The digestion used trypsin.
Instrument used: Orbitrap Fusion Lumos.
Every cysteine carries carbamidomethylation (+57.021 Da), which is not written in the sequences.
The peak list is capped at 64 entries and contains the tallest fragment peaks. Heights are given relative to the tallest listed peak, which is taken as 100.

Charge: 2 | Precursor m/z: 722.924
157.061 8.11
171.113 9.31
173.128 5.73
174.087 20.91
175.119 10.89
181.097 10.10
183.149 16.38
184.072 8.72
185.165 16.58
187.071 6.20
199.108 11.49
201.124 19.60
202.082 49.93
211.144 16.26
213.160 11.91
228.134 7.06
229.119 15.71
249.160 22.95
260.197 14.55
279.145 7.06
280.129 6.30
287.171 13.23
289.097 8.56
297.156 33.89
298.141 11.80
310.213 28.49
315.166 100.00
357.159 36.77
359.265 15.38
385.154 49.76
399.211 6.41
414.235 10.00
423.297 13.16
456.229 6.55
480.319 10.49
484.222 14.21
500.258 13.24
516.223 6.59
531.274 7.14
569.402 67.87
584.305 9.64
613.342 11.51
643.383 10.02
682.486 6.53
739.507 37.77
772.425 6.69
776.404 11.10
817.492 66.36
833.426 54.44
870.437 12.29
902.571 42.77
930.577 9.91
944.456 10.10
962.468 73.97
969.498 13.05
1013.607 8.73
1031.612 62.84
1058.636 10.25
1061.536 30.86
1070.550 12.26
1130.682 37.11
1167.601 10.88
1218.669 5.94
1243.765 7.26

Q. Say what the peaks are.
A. int GL 171.11, int SL-CO 173.13, a2 174.09, int LP-CO 183.15, b2-H2O 184.07, int LV-CO 185.17, int SL 201.12, b2 202.08, int LP 211.14, int LV 213.16, int VE 229.12, y2 260.20, a3 287.17, b3-H2O 297.16, b3-NH3 298.14, int PIV 310.21, b3 315.17, y3 359.27, b4 414.24, int LPIV 423.30, y5 569.40, y6 682.49, y7 739.51, y8 902.57, y9-H2O 1013.61, y9 1031.61, y10 1130.68, y11 1243.77

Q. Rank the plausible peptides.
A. NSLVEYGLPIVIK
Chance of being right: 99%

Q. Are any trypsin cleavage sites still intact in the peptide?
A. No, none.

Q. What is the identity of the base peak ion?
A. Ion b3 is the peak at m/z 315.166: the first 3 residues (NSL), charge 1+.